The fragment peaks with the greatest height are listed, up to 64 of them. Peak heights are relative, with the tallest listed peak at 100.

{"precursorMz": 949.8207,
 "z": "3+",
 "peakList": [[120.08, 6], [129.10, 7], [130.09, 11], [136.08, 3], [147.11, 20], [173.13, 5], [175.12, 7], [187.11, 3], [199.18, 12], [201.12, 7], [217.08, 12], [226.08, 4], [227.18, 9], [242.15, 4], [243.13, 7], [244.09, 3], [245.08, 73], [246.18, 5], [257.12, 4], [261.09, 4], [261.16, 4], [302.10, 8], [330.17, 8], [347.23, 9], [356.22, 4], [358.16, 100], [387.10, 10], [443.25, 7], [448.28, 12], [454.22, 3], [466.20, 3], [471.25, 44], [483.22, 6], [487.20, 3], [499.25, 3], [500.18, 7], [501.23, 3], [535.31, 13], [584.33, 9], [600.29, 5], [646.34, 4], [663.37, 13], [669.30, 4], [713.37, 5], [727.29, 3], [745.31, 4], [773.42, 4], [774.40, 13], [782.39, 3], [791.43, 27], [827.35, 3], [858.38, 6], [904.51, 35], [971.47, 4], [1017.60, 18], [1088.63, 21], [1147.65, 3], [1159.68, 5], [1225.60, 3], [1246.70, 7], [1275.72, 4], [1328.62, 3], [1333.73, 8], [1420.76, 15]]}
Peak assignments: [(129.10, "y1-H2O"), (130.09, "y1-NH3"), (147.11, "y1"), (173.13, "int SL-CO"), (187.11, "int VS"), (199.18, "int LI-CO"), (201.12, "int SL"), (217.08, "a2"), (227.18, "int LI"), (242.15, "int IQ"), (243.13, "int EL"), (245.08, "b2"), (246.18, "y2"), (257.12, "int QQ"), (330.17, "a3"), (347.23, "y3"), (356.22, "int ELI"), (358.16, "b3"), (443.25, "a4"), (448.28, "y4"), (471.25, "b4"), (535.31, "y5"), (584.33, "b5"), (646.34, "y6-NH3"), (663.37, "y6"), (713.37, "b6"), (773.42, "y7-H2O"), (774.40, "y7-NH3"), (791.43, "y7"), (904.51, "y8"), (971.47, "b9"), (1017.60, "y9"), (1088.63, "y10"), (1159.68, "y11"), (1246.70, "y12"), (1328.62, "b12"), (1333.73, "y13"), (1420.76, "y14")]
Possible peptides:
  DELIIEGNSLEDVSSSAALIQQSTTVK | very strong
Molecular formula: C120H203N31O48
Monoisotopic mass: 2846.4397 Da
Matched intensity: 83%
Bond coverage: 21 of 26
Observed mass: 2846.440 Da
Residues the ladder does not order: D1-E2, G7-S9, L10-D12

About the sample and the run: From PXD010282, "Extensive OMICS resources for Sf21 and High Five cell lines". Species in the dataset: Spodoptera frugiperda and Trichoplusia ni. Recorded for this sample: strain: Sf21; material: cells; extract: tryptic peptides, high pH reversed-phase prefractionated; method: MaxQuant Andromeda peak list, HCD FTMS. The protease used was trypsin. Fragment m/z values are singly charged equivalents where a charge could be assigned, and as recorded otherwise.